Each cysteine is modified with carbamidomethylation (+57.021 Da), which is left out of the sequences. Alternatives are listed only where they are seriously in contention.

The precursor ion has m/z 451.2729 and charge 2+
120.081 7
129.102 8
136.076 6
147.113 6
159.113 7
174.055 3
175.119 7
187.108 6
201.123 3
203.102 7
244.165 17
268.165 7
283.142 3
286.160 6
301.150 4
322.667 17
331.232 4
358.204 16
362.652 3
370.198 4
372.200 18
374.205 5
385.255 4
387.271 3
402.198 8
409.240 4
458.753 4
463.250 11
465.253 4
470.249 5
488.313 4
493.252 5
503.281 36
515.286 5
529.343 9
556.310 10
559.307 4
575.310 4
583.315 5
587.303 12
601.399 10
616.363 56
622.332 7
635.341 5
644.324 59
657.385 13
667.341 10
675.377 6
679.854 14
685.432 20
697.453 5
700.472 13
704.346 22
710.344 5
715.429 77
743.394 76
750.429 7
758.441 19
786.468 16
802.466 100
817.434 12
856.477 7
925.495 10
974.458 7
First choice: VSVLGDALK
Confidence in the match: almost certain
Molecular formula: C40H72N10O13
Precursor error: +3.6 ppm
Backbone bonds with an ion: 6 of 8
Protein match: 30S ribosomal protein S8, chloroplastic (PPAR00522_LOCUS7268, A0A7S0YBE7)
Observed mass: 900.531 Da
Order taken from the database: G5-D6, A7-L8
Matched peaks: 147.113 -> y(1)+, 331.232 -> y(3)+, 503.281 -> y(5)+, 616.363 -> y(6)+, 715.429 -> y(7)+, 802.466 -> y(8)+, 187.108 -> b(2)+, 129.102 -> y(1)-H2O+, 268.165 -> b(3)-H2O+, 159.113 -> a(2)+

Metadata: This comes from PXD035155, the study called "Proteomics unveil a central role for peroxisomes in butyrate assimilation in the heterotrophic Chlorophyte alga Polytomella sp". The sample was sourced from Polytomella sp. SAG 198.80. Conditions of this sample: strain: SAG 198.80; material: cells; medium: HAP medium with acetate (1 gC/L); time: exponential growth phase. Peptides were produced with trypsin as the protease. Mass spectrometer used: Q Exactive HF.